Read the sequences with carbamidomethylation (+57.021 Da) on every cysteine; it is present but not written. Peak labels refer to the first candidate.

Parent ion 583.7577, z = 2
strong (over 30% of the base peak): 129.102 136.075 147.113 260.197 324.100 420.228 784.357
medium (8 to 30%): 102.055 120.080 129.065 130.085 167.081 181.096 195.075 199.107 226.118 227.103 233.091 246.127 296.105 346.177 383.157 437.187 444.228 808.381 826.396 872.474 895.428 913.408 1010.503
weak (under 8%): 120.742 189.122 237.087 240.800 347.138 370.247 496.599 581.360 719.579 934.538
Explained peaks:
260.197 y2
324.100 YC internal
420.228 y3
147.113 y1
129.102 y1-H2O
136.075 immonium Y
913.408 y7
437.187 YCL internal
130.085 y1-NH3
227.103 PE internal
296.105 YC-CO internal
102.055 immonium E
129.065 a1
199.107 PE-CO internal
383.157 b3
226.118 a2
237.087 b2-NH3
Peptide: (+42.01)-NPESNYCLK (confident)
Modified residues: acetylation on the N-terminus
Molecular formula: C49H75N13O18S
Calculated mass: 1165.5074 Da
Matched intensity: 67%
Residues whose order the peaks leave open: N1-P2, S4-Y6

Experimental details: The sample derives from Homo sapiens. The protease here was trypsin. Fragmented by HCD.